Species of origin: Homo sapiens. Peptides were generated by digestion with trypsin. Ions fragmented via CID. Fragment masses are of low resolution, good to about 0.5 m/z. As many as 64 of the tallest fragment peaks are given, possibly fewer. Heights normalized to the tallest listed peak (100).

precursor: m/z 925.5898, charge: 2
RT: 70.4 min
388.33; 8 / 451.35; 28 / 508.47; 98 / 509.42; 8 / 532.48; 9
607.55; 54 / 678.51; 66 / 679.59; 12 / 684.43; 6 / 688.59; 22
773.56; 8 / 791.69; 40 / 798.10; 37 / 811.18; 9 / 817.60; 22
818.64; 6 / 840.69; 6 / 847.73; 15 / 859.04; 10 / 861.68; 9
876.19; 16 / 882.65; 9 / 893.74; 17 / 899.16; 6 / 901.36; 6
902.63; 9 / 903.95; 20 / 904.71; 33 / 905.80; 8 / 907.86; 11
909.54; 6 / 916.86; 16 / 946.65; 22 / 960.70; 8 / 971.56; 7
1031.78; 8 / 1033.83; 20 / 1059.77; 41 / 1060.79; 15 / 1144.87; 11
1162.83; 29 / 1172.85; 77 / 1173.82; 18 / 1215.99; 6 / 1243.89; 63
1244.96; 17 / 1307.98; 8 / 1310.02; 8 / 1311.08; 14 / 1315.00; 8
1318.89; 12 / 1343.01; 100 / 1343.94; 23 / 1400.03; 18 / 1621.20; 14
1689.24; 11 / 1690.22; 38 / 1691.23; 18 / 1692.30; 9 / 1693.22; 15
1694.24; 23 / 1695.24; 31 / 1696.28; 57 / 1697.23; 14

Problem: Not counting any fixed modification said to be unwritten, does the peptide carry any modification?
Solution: Yes, modified as follows: a TMTpro tag on K4 and a TMTpro tag on K12.

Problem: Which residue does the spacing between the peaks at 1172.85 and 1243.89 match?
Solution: Taking the difference yields 71.04, in agreement with alanine (A), residue mass 71.04.

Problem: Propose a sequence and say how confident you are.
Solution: VGVK(+304.21)EELLAVGK(+304.21)
Match confidence: 99%

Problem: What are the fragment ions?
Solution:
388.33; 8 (unknown) / 451.35; 28 (y1) / 508.47; 98 (y2) / 509.42; 8 (y2 isotope) / 532.48; 9 (unknown)
607.55; 54 (y3) / 678.51; 66 (y4) / 679.59; 12 (y4 isotope) / 684.43; 6 (unknown) / 688.59; 22 (b4)
773.56; 8 (y5-H2O) / 791.69; 40 (y5) / 798.10; 37 (y9 2+) / 811.18; 9 (unknown) / 817.60; 22 (b5)
818.64; 6 (b5 isotope) / 840.69; 6 (unknown) / 847.73; 15 (y10 2+) / 859.04; 10 (unknown) / 861.68; 9 (unknown)
876.19; 16 (y11 2+) / 882.65; 9 (unknown) / 893.74; 17 (unknown) / 899.16; 6 (unknown) / 901.36; 6 (unknown)
902.63; 9 (unknown) / 903.95; 20 (unknown) / 904.71; 33 (y6) / 905.80; 8 (y6 isotope) / 907.86; 11 (unknown)
909.54; 6 (unknown) / 916.86; 16 (prec-H2O 2+) / 946.65; 22 (b6) / 960.70; 8 (unknown) / 971.56; 7 (unknown)
1031.78; 8 (a7) / 1033.83; 20 (y7) / 1059.77; 41 (b7) / 1060.79; 15 (b7 isotope) / 1144.87; 11 (a8 or y8-H2O)
1162.83; 29 (y8) / 1172.85; 77 (b8) / 1173.82; 18 (b8 isotope) / 1215.99; 6 (a9) / 1243.89; 63 (b9)
1244.96; 17 (b9 isotope) / 1307.98; 8 (unknown) / 1310.02; 8 (unknown) / 1311.08; 14 (unknown) / 1315.00; 8 (a10)
1318.89; 12 (unknown) / 1343.01; 100 (b10) / 1343.94; 23 (b10 isotope) / 1400.03; 18 (b11) / 1621.20; 14 (unknown)
1689.24; 11 (unknown) / 1690.22; 38 (unknown) / 1691.23; 18 (unknown) / 1692.30; 9 (unknown) / 1693.22; 15 (unknown)
1694.24; 23 (y10) / 1695.24; 31 (unknown) / 1696.28; 57 (unknown) / 1697.23; 14 (unknown)

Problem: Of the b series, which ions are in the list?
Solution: b4, b5, b6, b7, b8, b9, b10 and b11.

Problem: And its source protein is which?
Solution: Proliferation marker protein Ki-67 (MKI67, P46013), residues 1032 to 1043.

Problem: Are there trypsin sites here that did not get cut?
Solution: Yes: after K4 (1 in all).

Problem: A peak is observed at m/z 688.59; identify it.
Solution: m/z 688.59 is identified as b4, representing the first 4 residues (VGVK), charge 1+.